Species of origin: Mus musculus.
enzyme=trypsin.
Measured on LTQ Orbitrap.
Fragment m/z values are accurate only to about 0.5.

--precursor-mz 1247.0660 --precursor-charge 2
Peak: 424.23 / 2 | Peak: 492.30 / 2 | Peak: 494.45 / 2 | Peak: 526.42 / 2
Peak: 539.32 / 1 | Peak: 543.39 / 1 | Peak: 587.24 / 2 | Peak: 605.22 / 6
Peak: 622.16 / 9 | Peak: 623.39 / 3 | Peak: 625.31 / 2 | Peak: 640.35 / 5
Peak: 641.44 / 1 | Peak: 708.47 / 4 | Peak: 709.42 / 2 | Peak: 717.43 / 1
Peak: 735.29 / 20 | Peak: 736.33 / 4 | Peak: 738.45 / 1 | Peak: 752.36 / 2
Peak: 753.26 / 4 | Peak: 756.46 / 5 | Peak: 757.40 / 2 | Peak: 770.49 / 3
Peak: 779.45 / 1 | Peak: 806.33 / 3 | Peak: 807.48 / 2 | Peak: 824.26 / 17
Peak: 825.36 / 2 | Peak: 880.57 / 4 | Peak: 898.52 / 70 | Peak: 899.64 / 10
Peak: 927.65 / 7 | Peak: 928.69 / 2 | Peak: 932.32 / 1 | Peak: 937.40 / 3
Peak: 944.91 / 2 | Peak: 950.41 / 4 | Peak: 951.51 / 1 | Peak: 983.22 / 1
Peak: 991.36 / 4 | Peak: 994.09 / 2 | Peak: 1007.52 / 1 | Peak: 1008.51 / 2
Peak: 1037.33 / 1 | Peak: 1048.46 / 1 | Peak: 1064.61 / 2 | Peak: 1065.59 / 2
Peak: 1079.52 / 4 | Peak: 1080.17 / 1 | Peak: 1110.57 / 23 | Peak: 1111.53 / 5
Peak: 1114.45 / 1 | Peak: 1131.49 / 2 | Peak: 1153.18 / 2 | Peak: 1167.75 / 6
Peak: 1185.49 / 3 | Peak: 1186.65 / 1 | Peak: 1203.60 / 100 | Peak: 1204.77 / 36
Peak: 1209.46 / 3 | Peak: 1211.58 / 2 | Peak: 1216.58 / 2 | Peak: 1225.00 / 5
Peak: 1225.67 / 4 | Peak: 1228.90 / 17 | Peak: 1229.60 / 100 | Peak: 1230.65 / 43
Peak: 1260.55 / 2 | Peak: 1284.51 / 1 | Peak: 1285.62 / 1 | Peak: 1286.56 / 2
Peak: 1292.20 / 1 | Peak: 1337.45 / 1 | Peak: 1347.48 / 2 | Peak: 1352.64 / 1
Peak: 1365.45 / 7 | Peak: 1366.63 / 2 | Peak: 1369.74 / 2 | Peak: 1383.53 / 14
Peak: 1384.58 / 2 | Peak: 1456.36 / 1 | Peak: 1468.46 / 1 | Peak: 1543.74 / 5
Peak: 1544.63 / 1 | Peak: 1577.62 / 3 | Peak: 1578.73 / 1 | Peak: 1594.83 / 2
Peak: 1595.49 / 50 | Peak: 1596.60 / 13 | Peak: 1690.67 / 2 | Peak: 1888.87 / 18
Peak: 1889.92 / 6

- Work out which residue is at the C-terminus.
  Lysine, written K.

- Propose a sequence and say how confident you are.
  MGFGPDPTFSSC(cam)VPDPPVISEEK - very high, 99%

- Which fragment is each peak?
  {"898.52": "y8", "1595.49": "b15", "1110.57": "y10", "1888.87": "y17", "1383.53": "b13", "1596.60": "b15 isotope", "899.64": "y8 isotope", "1365.45": "b13-H2O", "1889.92": "y17 isotope", "1111.53": "y10 isotope", "1543.74": "y14", "950.41": "b9", "1079.52": "y20++", "880.57": "y8-H2O", "1577.62": "b15-H2O", "1384.58": "b13 isotope", "1690.67": "y15", "1366.63": "b13-H2O isotope", "951.51": "b9 isotope", "1578.73": "b15-H2O isotope", "1544.63": "y14 isotope", "1284.51": "b12"}